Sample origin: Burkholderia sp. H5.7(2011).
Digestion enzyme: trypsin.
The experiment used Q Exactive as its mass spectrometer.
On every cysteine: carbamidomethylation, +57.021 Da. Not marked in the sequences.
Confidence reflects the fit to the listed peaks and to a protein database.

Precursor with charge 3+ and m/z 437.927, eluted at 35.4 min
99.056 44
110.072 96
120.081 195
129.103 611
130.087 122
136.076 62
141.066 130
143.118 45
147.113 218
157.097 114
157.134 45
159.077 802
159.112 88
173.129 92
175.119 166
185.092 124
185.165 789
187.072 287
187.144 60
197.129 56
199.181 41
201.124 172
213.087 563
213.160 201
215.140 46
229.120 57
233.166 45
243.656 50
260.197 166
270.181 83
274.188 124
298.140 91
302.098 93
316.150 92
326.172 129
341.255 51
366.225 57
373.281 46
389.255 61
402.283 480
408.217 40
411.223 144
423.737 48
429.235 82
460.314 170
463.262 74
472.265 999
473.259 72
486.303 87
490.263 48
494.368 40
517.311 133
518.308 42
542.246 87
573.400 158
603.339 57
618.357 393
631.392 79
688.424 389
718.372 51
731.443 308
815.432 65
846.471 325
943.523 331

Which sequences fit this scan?
LVGVPDITDVRK
Confidence: firm

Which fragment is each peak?
129.10 [y1-18], 130.09 [y1-17], 147.11 [y1], 157.10 [VG internal], 185.09 [PD-28 internal], 185.17 [a2], 187.14 [IT-28 internal], 197.13 [VP internal], 201.12 [DI-28 internal], 213.09 [PD internal], 213.16 [b2], 215.14 [IT internal], 229.12 [DI internal], 270.18 [b3], 298.14 [TDV-18 internal], 316.15 [TDV internal], 326.17 [PDI internal], 366.23 [y6^2], 402.28 [y3], 423.74 [y7^2], 429.24 [ITDV internal], 463.26 [y8-18^2], 472.27 [y8^2], 517.31 [y4], 542.25 [PDITD internal], 618.36 [y5], 731.44 [y6], 846.47 [y7], 943.52 [y8]

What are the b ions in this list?
b2 and b3.

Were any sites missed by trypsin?
1, after R11.

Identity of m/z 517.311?
Peak m/z 517.311 -> y4: the last 4 residues (DVRK), charge 1+.